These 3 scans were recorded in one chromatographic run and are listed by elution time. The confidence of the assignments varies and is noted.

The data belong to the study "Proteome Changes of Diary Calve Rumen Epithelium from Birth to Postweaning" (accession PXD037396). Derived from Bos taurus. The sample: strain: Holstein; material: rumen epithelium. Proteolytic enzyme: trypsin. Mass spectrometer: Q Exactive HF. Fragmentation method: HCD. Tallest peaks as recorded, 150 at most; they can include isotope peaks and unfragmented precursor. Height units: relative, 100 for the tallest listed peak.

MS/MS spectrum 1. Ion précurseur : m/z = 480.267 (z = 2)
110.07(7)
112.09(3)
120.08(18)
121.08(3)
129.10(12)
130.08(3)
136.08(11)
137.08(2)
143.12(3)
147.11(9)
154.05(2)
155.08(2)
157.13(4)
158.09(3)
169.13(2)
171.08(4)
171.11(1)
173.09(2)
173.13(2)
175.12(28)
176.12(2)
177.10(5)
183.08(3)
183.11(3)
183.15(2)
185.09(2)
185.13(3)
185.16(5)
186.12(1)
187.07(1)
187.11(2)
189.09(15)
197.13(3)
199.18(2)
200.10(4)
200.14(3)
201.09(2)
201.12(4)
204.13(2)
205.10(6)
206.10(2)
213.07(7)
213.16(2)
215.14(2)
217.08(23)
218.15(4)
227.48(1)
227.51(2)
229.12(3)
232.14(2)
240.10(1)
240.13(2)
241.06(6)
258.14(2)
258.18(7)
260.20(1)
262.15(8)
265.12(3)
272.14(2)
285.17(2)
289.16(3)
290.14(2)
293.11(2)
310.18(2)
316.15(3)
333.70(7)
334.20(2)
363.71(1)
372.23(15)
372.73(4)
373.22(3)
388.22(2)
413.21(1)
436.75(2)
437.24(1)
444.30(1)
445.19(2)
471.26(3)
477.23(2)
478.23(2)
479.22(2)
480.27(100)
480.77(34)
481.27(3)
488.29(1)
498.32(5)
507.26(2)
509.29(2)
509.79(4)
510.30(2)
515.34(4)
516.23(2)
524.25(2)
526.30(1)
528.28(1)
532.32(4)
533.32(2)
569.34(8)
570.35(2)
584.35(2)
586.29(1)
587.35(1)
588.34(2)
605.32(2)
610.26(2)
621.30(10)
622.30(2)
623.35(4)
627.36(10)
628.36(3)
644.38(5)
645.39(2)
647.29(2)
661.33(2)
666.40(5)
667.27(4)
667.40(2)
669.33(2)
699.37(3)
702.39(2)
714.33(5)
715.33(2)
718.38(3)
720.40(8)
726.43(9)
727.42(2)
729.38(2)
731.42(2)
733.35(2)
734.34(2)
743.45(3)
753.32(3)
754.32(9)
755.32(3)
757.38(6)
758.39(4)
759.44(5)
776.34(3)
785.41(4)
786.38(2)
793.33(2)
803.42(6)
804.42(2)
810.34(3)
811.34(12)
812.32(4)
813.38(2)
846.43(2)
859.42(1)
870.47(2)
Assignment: SEVEALRR (0.99)
Fragment annotation:
ion	m/z
p^2+	480.27
p^2+ 13C	480.77
y1	175.12
b2	217.08
a2	189.09
y6^2+	372.23
y5-NH3	627.36
y6-NH3	726.43
y4^2+	258.18
y5	644.38
y4-NH3	498.32
y6^2+ 13C	372.73
b7	785.41
y4	515.34
y6	743.45
p-H2O^2+	471.26
y5-NH3 13C	628.36
y1-NH3	158.09
p^2+ 13C2	481.27
b3	316.15
imm(R-NH3)	112.09
y7^2+	436.75
y6-NH3 13C	727.42
y1 13C	176.12
b4	445.19
b5	516.23
y5 13C	645.39
y3	444.30
y6-NH3^2+	363.71

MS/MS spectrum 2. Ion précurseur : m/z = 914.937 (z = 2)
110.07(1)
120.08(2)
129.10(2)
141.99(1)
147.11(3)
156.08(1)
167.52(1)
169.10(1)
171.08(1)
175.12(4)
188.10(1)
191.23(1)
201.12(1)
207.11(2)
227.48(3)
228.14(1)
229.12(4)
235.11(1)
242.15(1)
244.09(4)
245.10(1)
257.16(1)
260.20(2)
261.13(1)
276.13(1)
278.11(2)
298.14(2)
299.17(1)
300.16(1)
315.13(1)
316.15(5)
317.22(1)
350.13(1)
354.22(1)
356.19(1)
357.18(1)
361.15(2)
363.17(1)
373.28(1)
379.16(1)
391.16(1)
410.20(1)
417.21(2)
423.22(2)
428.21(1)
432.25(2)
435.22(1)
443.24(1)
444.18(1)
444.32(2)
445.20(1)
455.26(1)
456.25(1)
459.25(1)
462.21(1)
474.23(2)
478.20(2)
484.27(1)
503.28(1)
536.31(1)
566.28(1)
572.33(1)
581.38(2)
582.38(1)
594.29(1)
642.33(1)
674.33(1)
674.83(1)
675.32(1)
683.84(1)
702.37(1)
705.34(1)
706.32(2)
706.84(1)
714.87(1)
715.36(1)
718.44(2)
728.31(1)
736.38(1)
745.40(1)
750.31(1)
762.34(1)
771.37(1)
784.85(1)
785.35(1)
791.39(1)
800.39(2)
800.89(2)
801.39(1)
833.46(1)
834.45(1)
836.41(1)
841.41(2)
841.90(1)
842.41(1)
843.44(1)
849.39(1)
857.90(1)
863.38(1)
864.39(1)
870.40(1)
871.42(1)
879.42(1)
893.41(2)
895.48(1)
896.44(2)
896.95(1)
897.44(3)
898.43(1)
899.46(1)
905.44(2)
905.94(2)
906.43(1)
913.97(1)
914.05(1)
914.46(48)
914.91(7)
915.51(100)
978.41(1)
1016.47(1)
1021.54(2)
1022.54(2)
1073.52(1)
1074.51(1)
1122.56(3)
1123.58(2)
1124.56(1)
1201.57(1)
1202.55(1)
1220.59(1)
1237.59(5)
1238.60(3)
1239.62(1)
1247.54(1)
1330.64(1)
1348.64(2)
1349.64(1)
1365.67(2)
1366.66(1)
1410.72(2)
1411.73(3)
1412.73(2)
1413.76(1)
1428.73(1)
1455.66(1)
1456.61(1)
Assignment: LDSFQDTGMDHHALLK at M+1 (0.99)
Fragment annotation:
ion	m/z
y11	1237.59
b3	316.15
b2	229.12
y1	147.11
y10	1122.56
y11 13C	1238.60
y6	718.44
y9	1021.54
y2	260.20
p-NH3^2+	905.94
b3-H2O	298.14
y4	444.32
y5	581.38
y1-H2O	129.10
imm(F)	120.08
y12	1365.67
y12-NH3	1348.64
y9 13C	1022.54
y14^2+ 13C	800.89
int. DSFQ	478.20
p-H2O^2+	905.44
y14^2+	800.39
y8-NH3^2+	474.23
y11-NH3	1220.59
y3	373.28
y12 13C	1366.66
b13^2+	728.31
b9-NH3	978.41
a2	201.12
y12-NH3 13C	1349.64
p-NH3^2+ 13C	906.43
b4-H2O	445.20
y12-H2O^2+	674.33
y15^2+	857.90
imm(H)	110.07
y5 13C	582.38
y14^2+ 13C2	801.39
y12-H2O^2+ 13C	674.83
y14-H2O^2+	791.39
int. HHAL	459.25
b14^2+	784.85
int. SFQ	363.17
y7	833.46
y15-NH3^2+	849.39

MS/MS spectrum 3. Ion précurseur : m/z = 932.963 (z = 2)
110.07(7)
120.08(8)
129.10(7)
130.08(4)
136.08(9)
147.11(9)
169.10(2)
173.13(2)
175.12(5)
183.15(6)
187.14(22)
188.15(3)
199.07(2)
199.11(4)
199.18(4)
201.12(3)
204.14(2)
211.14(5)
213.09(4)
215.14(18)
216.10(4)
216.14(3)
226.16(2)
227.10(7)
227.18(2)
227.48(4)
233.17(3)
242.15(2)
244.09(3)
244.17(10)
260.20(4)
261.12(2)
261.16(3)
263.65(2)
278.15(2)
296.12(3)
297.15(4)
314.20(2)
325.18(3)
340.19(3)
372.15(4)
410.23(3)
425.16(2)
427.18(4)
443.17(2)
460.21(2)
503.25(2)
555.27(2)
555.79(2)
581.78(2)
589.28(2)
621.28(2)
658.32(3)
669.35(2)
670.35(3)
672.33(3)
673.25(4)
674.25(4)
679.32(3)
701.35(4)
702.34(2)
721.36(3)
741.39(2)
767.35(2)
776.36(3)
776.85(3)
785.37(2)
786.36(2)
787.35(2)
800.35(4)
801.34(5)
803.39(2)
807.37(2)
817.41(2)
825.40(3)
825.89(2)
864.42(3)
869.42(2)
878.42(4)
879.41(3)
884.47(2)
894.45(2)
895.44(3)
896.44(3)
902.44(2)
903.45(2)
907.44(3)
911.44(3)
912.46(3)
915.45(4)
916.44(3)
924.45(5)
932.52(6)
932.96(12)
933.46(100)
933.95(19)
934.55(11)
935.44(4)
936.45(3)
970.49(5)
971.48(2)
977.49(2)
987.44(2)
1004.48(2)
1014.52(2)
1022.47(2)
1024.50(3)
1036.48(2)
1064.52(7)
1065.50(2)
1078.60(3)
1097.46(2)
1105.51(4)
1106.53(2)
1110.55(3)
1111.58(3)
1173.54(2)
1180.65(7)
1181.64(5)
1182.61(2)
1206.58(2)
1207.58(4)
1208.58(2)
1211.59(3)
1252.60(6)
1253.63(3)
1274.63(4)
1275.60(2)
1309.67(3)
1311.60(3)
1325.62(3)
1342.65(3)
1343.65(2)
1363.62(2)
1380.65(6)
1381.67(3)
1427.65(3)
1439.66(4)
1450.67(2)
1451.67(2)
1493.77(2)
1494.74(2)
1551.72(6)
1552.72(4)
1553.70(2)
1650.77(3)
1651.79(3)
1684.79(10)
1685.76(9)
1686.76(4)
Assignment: TIVTN(+0.98)EYMKDDFFIK (0.40)
Fragment annotation:
ion	m/z
a2	187.14
b2	215.14
p^2+	932.96
y1	147.11
imm(Y)	136.08
imm(F)	120.08
y1-H2O	129.10
y12	1551.72
p-NH3^2+	924.45
y1-NH3	130.08
y2	260.20
b8-H2O	935.44
y12 13C	1552.72
y12^2+	776.36
b2 13C	216.14
y7-NH3	895.44
y13	1650.77
a2 13C	188.15
y7-NH3 13C	896.44
b11	1311.60
b3	314.20
y9	1206.58
y6-NH3	767.35
y11	1450.67
y13^2+	825.89
y11 13C	1451.67
y5	669.35